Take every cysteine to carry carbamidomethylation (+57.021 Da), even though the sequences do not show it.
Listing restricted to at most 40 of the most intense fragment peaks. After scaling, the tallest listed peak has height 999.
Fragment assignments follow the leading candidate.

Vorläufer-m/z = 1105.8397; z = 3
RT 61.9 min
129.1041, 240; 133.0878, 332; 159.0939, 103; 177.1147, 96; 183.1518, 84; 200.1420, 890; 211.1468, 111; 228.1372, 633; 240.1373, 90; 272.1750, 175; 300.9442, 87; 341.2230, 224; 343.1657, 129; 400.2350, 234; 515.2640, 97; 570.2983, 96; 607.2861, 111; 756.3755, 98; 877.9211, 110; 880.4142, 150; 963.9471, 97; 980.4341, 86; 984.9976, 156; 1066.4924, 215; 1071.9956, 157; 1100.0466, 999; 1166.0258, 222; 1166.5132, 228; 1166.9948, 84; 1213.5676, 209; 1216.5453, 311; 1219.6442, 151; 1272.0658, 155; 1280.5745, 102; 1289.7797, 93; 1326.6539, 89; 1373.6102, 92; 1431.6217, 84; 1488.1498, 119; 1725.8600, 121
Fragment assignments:
272.1750 → y2 +PR
400.2350 → y3 +Q
515.2640 → y4 +D
880.4142 → y7 +NNH
1066.4924 → y8 +W
1213.5676 → y9 +F
607.2861 → y9++
1326.6539 → y10 +L
877.9211 → y14++
963.9471 → y16++ +GD
1071.9956 → y18++ +SE
1166.0258 → y20++ +GM
1216.5453 → y21++ +T
1280.5745 → y22++ +Q
1373.6102 → y23++ +W
1488.1498 → y25++ +ND
228.1372 → b2 +NI
341.2230 → b3 +L
570.2983 → b5 +ND
756.3755 → b6 +W
1272.0658 → y22-NH3++
200.1420 → a2
343.1657 → int LND
159.0939 → immonium W
First choice: NILNDWQTGMSEGDGWNALFWNNHDQPR
Est. probability: 99%
Modifications: none
Calculated monoisotopic mass: 3314.4588 Da
Precursor error: +11.6 ppm
Share of listed intensity explained: 61%
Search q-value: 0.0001
Source protein: Alpha,alpha-phosphotrehalase (treC, A0AAW9K4P6)
Protein positions: 301-328
Neutral mass: 3314.497 Da
Stretches of unproven order: N1-I2, N4-D5, G9-M10, S11-E12, G13-D14, G15-A18, N22-H24, P27-R28

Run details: Conditions of this sample: material: bacterial cells; medium: meat simulation medium; time: exponential growth phase. The peptides result from digestion with trypsin. Instrument: Q Exactive HF-X, HCD.